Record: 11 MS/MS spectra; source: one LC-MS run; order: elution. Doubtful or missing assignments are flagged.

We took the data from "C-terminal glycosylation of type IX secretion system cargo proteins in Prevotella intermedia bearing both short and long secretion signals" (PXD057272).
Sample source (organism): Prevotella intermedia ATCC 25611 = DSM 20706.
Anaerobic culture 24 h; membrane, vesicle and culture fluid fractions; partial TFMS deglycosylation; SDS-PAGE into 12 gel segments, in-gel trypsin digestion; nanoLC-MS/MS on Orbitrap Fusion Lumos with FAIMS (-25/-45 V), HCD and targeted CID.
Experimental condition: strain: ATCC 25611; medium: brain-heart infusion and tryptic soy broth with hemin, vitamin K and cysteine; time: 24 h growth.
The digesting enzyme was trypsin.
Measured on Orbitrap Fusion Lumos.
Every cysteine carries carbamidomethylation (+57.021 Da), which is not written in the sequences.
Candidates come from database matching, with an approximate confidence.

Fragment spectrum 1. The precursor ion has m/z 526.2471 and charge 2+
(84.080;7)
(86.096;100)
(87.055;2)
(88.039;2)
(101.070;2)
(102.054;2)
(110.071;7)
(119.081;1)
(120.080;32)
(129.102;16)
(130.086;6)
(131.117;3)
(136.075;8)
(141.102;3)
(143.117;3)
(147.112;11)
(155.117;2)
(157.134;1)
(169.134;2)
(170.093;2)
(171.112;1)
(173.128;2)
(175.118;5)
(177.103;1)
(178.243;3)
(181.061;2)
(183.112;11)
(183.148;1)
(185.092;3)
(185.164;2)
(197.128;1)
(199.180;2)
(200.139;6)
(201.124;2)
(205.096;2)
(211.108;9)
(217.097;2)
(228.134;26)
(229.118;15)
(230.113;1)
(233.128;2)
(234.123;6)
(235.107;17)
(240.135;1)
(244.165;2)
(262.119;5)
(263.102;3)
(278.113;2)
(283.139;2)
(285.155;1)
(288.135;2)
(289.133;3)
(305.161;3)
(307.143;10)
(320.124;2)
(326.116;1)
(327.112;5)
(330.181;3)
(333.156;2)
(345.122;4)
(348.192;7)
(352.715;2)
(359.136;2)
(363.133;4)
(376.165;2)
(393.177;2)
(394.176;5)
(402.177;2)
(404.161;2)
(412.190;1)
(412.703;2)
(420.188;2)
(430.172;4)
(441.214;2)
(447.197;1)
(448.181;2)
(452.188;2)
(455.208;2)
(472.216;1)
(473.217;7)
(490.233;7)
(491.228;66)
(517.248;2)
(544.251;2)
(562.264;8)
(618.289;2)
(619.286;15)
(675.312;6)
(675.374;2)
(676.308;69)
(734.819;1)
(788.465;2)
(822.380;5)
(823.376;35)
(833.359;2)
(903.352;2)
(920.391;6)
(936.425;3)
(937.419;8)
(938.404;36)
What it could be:
1) IN[+0.9840]FGGAPSCK (prob. 98%)
Modifications: deamidation on N2; Chemical formula: C45H70N12O15S; Theoretical neutral mass: 1050.4804 Da; Order taken from the database: none
Labelled peaks: 84.080 immonium K-NH3; 86.096 immonium L/I; 120.080 immonium F; 129.102 y1-H2O; 130.086 y1-NH3; 147.112 y1; 177.103 int. FG-CO; 185.092 int. PS; 201.124 a2; 205.096 int. FG; 211.108 b2-H2O; 229.118 b2; 235.107 int. N[+0.9840]F-CO; 262.119 int. FGG; 263.102 int. N[+0.9840]F; 283.139 int. GGAP; 289.133 y2-H2O; 307.143 y2; 320.124 int. N[+0.9840]FG; 327.112 int. PSC-H2O; 333.156 int. FGGA; 345.122 int. PSC; 348.192 a3; 376.165 y3-H2O; 394.176 y3; 412.190 y8++; 472.216 b5-H2O; 473.217 y4-H2O; 490.233 b5; 491.228 y4; 562.264 y5; 619.286 y6; 676.308 y7; 823.376 y8; 920.391 y9-H2O; 938.404 y9

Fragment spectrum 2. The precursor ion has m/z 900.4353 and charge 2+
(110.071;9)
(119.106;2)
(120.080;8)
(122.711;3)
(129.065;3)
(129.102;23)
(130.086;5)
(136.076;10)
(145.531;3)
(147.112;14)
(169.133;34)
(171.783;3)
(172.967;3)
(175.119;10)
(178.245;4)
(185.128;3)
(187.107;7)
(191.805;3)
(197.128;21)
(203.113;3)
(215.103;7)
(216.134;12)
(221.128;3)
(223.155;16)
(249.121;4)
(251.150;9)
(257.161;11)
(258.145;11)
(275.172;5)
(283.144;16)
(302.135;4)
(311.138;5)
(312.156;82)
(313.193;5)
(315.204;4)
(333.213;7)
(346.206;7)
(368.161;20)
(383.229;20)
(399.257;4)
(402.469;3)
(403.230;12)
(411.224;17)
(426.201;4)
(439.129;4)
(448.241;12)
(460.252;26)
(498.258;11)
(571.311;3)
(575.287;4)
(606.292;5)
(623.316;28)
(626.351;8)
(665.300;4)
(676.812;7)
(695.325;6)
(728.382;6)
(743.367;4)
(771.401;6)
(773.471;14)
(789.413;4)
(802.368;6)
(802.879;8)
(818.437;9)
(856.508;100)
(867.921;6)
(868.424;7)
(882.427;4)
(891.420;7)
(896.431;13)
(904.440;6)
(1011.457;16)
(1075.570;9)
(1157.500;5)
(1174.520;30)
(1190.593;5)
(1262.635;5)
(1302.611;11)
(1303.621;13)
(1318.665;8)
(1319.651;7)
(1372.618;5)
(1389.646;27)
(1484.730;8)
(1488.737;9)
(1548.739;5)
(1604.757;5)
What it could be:
1) PVDVSKYDCIYGGAQK (prob. 99%)
Modifications: only the fixed ones; Chemical formula: C79H122N20O26S; Theoretical neutral mass: 1798.8560 Da; Protein: Phosphoserine aminotransferase (serC, A0A2D3L5L3); Location: 175-190; Taxon: Prevotella intermedia; Order taken from the database: P1-V2, C9-I10
Labelled peaks: 129.065 int. GA; 129.102 y1-H2O; 130.086 y1-NH3; 136.076 immonium Y; 147.112 y1; 169.133 a2; 187.107 int. VS; 197.128 b2; 215.103 int. VD; 216.134 int. SK; 257.161 y2-H2O; 258.145 y2-NH3; 275.172 y2; 302.135 int. DVS; 312.156 b3; 315.204 int. VSK; 346.206 y3; 383.229 a4; 403.230 y4; 411.224 b4; 439.129 int. YDC; 460.252 y5; 498.258 b5; 606.292 y6-NH3; 623.316 y6; 626.351 b6; 695.325 y12++; 771.401 b7-H2O; 789.413 b7; 802.368 y14++; 896.431 y8; 904.440 b8; 1011.457 y9; 1157.500 y10-NH3; 1174.520 y10; 1302.611 y11; 1303.621 y11 isotope; 1372.618 y12-NH3; 1389.646 y12

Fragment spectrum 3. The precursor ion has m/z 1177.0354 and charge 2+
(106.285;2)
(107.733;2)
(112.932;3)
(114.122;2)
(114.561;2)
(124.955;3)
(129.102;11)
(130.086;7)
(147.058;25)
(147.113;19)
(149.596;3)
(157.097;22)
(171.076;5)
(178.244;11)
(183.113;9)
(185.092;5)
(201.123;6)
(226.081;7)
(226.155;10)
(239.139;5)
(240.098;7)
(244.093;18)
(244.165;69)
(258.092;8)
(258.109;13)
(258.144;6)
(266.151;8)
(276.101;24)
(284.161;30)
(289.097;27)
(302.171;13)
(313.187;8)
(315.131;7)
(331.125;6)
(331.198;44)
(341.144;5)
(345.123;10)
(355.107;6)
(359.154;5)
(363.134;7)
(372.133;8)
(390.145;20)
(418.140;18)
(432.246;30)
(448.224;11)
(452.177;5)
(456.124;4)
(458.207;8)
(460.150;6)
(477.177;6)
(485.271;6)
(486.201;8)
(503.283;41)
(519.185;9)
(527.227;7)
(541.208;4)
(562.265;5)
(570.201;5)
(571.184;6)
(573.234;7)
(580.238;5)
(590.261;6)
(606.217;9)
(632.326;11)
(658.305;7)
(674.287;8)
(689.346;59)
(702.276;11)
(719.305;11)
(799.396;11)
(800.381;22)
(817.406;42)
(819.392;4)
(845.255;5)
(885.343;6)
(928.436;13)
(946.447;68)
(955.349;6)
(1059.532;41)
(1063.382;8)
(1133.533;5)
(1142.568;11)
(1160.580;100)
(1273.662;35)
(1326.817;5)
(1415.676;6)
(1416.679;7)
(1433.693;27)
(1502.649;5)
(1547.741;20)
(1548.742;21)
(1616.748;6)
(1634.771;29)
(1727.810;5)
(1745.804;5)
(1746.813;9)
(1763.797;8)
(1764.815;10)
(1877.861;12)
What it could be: no peptide assigned

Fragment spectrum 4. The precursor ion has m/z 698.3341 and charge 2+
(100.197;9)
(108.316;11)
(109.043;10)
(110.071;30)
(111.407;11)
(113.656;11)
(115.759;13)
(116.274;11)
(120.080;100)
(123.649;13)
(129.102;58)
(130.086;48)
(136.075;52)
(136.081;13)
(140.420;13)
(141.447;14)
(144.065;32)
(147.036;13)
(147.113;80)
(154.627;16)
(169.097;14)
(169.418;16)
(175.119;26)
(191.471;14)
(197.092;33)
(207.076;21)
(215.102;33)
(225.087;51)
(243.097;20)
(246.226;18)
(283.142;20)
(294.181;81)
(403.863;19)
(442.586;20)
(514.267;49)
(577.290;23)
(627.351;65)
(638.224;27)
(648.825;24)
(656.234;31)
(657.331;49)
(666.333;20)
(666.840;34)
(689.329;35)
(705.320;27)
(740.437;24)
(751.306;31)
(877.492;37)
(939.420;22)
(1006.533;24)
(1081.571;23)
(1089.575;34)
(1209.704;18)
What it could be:
1) [+42.0106]-EAM[+15.9949]EHILGYFK (prob. 60%)
Labelled peaks: 110.071 immonium H; 120.080 immonium F; 129.102 y1-H2O; 130.086 y1-NH3; 136.075 immonium Y; 144.065 a1; 147.113 y1; 215.102 a2; 225.087 b2-H2O; 243.097 b2; 294.181 y2; 514.267 y4; 577.290 y9++; 627.351 y5; 638.224 b5-H2O; 656.234 b5; 666.333 precursor-CH4SO++; 689.329 precursor-H2O++; 705.320 b6-CH4SO; 740.437 y6; 751.306 b6-H2O; 877.492 y7; 939.420 b8; 1006.533 y8; 1089.575 y9-CH4SO

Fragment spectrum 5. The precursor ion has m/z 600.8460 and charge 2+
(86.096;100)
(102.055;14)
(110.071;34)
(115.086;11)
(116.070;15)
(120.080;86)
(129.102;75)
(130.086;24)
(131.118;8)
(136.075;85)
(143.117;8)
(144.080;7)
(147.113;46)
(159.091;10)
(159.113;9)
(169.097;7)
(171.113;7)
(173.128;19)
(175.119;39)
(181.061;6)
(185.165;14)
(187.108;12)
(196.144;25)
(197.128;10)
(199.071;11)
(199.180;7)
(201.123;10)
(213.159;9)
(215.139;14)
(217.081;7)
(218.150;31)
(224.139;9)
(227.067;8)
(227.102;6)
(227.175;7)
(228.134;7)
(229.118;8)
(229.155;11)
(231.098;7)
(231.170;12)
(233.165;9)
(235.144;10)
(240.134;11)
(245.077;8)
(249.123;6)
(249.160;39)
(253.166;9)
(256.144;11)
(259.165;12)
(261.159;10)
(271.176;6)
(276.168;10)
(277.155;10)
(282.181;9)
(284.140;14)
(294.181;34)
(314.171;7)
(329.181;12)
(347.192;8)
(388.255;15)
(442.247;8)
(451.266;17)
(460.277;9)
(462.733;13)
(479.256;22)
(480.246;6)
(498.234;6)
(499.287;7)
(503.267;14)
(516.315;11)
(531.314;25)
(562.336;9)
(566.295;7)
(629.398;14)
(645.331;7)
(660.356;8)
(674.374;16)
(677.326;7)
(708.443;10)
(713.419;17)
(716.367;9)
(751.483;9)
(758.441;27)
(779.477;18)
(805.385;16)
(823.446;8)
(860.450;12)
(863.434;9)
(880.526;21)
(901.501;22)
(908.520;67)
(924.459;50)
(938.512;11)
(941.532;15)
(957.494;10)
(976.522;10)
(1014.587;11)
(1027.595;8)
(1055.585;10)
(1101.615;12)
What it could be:
1) VSLE[+14.0157]EIQGIAK (prob. 90%)
Modifications: methylation on E4; Chemical formula: C53H93N13O18; Theoretical neutral mass: 1199.6762 Da; Order taken from the database: G8-I9
Labelled peaks: 86.096 immonium L/I; 102.055 immonium E; 129.102 y1-H2O; 130.086 y1-NH3; 147.113 y1; 159.113 a2; 169.097 b2-H2O; 187.108 b2; 201.123 y2-NH3; 218.150 y2; 282.181 b3-H2O; 388.255 y4; 442.247 y8-H2O++; 499.287 y5-NH3; 516.315 y5; 629.398 y6; 758.441 y7; 901.501 y8; 1014.587 y9; 1101.615 y10

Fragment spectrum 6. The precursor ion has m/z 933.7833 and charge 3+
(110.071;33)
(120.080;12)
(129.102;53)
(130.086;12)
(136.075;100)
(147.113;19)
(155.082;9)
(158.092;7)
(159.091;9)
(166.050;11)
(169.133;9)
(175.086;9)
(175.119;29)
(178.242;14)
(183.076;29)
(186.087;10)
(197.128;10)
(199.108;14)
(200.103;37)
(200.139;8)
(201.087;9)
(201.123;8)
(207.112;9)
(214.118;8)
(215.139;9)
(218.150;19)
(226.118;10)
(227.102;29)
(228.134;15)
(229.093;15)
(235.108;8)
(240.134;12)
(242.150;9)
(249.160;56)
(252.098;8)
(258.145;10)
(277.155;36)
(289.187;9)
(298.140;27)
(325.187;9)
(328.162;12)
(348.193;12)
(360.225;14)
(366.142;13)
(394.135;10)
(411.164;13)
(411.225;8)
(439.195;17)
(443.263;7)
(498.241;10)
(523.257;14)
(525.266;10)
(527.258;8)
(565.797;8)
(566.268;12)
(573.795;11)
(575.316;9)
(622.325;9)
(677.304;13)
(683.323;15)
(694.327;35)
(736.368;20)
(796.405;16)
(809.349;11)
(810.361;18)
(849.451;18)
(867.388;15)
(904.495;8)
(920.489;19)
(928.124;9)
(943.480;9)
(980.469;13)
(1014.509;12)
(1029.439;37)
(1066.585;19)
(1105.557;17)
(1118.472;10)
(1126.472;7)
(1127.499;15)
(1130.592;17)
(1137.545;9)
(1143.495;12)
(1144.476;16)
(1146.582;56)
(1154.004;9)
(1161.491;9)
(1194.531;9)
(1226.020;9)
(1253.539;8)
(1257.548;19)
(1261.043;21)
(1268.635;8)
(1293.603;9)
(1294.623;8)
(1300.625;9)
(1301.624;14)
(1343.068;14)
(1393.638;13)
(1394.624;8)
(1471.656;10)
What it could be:
1) AQGGNVGLSLHEDDLM[+15.9949]PEALNVM[+31.9898]AAAK (prob. 90%)
Modifications: oxidation on M16 and dioxidation on M23; Chemical formula: C116H191N33O43S2; Theoretical neutral mass: 2798.3215 Da; Protein: Phosphoglycerate kinase (pgk, A0A2D3L615); Location: 248-274; Taxon: Prevotella intermedia; Order taken from the database: A1-Q2, G3-V6, G7-D14, L15-M16
Labelled peaks: 110.071 immonium H; 129.102 y1-H2O; 130.086 y1-NH3; 147.113 y1; 183.076 b2-NH3; 200.103 b2; 200.139 y2-H2O; 201.123 y2-NH3; 214.118 int. AAA; 218.150 y2; 229.093 int. GGN; 240.134 int. GLS-H2O; 258.145 int. GLS; 289.187 y3; 298.140 int. PEA; 328.162 int. GGNV; 360.225 y4; 411.164 b5-NH3; 411.225 int. PEAL; 523.257 y5; 525.266 y10++; 527.258 b6; 566.268 b7-H2O; 573.795 y11++; 622.325 y6; 736.368 y7; 810.361 y15-NH3++; 849.451 y8; 867.388 b17-NH3++; 920.489 y9; 1146.582 y11; 1300.625 y25++; 1393.638 b14

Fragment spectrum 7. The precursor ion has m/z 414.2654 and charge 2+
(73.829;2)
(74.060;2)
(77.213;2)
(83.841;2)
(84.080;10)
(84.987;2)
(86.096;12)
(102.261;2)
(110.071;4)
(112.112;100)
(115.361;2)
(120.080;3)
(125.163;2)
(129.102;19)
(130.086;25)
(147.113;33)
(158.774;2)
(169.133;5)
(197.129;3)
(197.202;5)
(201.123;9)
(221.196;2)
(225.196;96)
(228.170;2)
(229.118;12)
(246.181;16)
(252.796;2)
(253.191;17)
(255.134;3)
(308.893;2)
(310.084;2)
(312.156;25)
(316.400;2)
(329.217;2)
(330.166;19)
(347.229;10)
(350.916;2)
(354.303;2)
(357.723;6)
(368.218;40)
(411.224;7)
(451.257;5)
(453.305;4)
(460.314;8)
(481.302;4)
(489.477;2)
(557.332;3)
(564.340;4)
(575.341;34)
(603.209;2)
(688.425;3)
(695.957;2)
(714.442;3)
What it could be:
1) [+26.0157]-LIDLTVK (prob. 90%)
Modifications: an acetaldehyde adduct on the N-terminus; Theoretical neutral mass: 826.5164 Da; Order taken from the database: none
Labelled peaks: 74.060 immonium T; 84.080 immonium K-NH3; 86.096 immonium L/I; 112.112 a1; 129.102 y1-H2O; 130.086 y1-NH3; 147.113 y1; 201.123 int. TV; 225.196 a2; 228.170 y2-H2O; 229.118 int. ID; 246.181 y2; 253.191 b2; 312.156 int. DLT-H2O; 329.217 y3-H2O; 330.166 int. DLT; 347.229 y3; 368.218 b3; 453.305 a4; 460.314 y4; 481.302 b4; 557.332 y5-H2O; 564.340 b5-H2O; 575.341 y5; 688.425 y6

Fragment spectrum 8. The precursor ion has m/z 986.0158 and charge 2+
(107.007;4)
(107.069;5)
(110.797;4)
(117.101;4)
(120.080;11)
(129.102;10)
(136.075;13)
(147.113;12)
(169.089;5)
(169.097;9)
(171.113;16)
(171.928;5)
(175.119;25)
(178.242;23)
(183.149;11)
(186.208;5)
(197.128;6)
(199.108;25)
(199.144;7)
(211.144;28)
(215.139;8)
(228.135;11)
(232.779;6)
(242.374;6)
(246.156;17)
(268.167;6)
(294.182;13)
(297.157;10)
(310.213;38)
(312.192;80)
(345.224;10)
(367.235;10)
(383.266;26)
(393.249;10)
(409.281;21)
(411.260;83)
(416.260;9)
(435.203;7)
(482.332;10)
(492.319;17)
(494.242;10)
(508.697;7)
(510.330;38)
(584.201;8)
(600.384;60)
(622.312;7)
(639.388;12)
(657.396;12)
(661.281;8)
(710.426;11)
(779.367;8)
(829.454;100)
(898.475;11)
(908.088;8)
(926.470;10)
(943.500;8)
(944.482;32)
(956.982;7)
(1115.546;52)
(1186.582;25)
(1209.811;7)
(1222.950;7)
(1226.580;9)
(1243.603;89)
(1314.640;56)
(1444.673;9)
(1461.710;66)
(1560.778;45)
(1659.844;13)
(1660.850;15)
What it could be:
1) TPIVVFAGAGNN[+0.9840]GGDALAVAR (prob. 95%)
Modifications: deamidation on N12; Chemical formula: C86H139N25O28; Theoretical neutral mass: 1970.0221 Da; Order taken from the database: T1-P2, G10-N11, G13-D15, A16-L17
Labelled peaks: 120.080 immonium F; 171.113 a2; 175.119 y1; 183.149 int. PI-CO; 199.108 b2; 199.144 int. VV; 211.144 int. PI; 246.156 y2; 294.182 b3-H2O; 310.213 int. PIV; 312.192 b3; 345.224 y3; 383.266 a4; 393.249 b4-H2O; 409.281 int. PIVV; 411.260 b4; 416.260 y4; 482.332 a5; 492.319 b5-H2O; 510.330 b5; 600.384 y6; 639.388 b6-H2O; 657.396 b6; 710.426 b7-H2O; 829.454 y9; 926.470 y10-H2O; 944.482 y10; 1115.546 y12; 1186.582 y13; 1226.580 y14-NH3; 1243.603 y14; 1314.640 y15; 1444.673 y16-NH3; 1461.710 y16; 1560.778 y17; 1659.844 y18; 1660.850 y18 isotope

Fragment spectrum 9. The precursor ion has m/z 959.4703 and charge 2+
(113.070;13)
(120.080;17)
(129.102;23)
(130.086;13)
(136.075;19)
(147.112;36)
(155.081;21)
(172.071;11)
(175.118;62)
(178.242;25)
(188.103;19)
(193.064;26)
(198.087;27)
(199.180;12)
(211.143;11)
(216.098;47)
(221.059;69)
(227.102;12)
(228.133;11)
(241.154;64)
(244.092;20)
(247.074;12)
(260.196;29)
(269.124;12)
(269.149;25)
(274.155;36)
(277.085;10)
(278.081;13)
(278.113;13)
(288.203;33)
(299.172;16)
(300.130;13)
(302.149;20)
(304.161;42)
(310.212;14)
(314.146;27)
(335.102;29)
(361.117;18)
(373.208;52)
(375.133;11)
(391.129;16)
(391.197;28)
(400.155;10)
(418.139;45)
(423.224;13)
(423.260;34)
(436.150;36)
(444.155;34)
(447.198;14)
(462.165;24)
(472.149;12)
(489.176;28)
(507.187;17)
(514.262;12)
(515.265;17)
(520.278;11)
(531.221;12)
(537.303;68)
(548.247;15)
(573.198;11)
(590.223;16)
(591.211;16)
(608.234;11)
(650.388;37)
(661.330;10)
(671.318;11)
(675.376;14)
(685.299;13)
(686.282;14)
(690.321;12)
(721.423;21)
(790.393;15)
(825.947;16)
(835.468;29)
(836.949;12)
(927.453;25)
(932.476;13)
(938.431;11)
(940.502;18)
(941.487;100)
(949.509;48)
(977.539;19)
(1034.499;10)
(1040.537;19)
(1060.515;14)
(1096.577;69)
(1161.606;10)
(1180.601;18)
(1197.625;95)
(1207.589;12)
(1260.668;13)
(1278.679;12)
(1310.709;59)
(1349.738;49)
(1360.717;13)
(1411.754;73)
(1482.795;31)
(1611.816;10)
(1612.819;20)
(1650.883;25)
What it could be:
1) GM[+31.9898]NTATLTFNNALNYLK (prob. 90%)
Modifications: dioxidation on M2; Chemical formula: C83H132N22O28S; Theoretical neutral mass: 1916.9302 Da; Order taken from the database: G1-M2
Labelled peaks: 120.080 immonium F; 129.102 y1-H2O; 130.086 y1-NH3; 136.075 immonium Y; 147.112 y1; 188.103 int. NT-CO; 193.064 a2; 198.087 int. NT-H2O; 216.098 int. NT; 221.059 b2; 228.133 int. LN; 260.196 y2; 278.081 int. M[+31.9898]N; 278.113 int. NY; 299.172 int. NAL; 300.130 int. NNA; 335.102 b3; 391.197 int. LNY; 418.139 b4-H2O; 423.260 y3; 436.150 b4; 447.198 int. FNNA; 489.176 b5-H2O; 507.187 b5; 520.278 y4-NH3; 537.303 y4; 590.223 b6-H2O; 591.211 b6-NH3; 608.234 b6; 650.388 y5; 721.423 y6; 835.468 y7; 932.476 y8-NH3; 949.509 y8; 1096.577 y9; 1180.601 y10-NH3; 1197.625 y10; 1310.709 y11; 1411.754 y12; 1482.795 y13

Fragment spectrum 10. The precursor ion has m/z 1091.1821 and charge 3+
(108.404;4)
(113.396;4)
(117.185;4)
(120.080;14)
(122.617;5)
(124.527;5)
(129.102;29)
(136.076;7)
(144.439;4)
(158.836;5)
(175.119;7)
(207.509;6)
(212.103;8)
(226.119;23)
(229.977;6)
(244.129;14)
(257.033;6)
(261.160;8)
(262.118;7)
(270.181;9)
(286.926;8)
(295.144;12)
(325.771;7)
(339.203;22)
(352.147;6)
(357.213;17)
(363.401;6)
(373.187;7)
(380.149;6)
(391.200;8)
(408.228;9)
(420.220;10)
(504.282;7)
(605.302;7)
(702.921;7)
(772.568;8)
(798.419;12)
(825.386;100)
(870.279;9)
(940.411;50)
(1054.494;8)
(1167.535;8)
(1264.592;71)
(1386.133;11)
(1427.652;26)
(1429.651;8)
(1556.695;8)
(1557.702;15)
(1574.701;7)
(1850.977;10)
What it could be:
1) DKLFFFVNFEDANKEYPNIN[+0.9840]GYGQTGSR (prob. 90%)
Modifications: deamidation on N20; Chemical formula: C149H211N37O47; Theoretical neutral mass: 3270.5258 Da; Order taken from the database: D1-K2, V7-K14, N18-I19, G21-Y22, G23-Q24, T25-S27
Labelled peaks: 120.080 immonium F; 136.076 immonium Y; 175.119 y1; 212.103 int. PN; 226.119 b2-H2O; 244.129 b2; 261.160 int. LF; 262.118 int. NF; 295.144 int. FF; 339.203 b3-H2O; 357.213 b3; 391.200 b6-NH3++; 408.228 int. LFF; 420.220 y4; 504.282 b4; 605.302 y6; 798.419 b6; 825.386 y8; 940.411 y9; 1167.535 y11; 1264.592 y12; 1427.652 y13; 1556.695 y14

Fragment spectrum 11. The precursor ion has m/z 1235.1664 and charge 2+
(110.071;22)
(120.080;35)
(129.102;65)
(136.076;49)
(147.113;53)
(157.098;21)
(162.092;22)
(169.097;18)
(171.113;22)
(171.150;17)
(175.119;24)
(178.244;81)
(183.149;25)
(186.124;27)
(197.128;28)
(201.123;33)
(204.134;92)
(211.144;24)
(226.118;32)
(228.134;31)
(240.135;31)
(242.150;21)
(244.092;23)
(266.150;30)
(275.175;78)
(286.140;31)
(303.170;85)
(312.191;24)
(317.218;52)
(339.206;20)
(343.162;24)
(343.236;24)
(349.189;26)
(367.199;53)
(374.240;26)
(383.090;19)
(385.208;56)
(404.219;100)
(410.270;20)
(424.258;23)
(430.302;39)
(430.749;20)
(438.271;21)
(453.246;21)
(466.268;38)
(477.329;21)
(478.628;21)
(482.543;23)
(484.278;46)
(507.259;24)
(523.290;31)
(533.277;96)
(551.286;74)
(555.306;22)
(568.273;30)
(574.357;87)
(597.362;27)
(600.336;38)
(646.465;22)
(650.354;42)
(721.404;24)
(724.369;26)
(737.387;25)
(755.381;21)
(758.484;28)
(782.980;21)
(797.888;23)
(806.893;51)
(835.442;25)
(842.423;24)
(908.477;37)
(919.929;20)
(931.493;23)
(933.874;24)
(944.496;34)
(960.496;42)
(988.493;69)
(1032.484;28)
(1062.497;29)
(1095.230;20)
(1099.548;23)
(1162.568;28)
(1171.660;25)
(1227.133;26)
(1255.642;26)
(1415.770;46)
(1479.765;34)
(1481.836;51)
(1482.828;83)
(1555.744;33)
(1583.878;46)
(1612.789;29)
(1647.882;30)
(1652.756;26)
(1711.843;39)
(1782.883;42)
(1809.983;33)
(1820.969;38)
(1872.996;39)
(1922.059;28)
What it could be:
1) [+26.0157]-LYTFVSNHPLGGQDGVALGSIIGK (prob. 90%)
Modifications: an acetaldehyde adduct on the N-terminus; Theoretical neutral mass: 2468.3064 Da; Order taken from the database: L1-Y2, N7-H8, P9-G11, G12-D14, G19-S20
Labelled peaks: 110.071 immonium H; 120.080 immonium F; 129.102 y1-H2O; 136.076 immonium Y; 147.113 y1; 186.124 y2-H2O; 204.134 y2; 228.134 int. LGG; 242.150 int. ALG; 275.175 a2; 303.170 b2; 317.218 y3; 343.162 int. DGVA; 404.219 b3; 430.302 y4; 453.246 int. PLGGQ; 523.290 a4; 533.277 b4-H2O; 551.286 b4; 568.273 int. PLGGQD; 574.357 y6; 650.354 b5; 737.387 b6; 758.484 y8; 797.888 b15-H2O++; 806.893 b15++; 960.496 a8; 988.493 b8; 1255.642 b11; 1481.836 y16; 1482.828 y16 isotope; 1555.744 b14; 1612.789 b15; 1711.843 b16; 1782.883 b17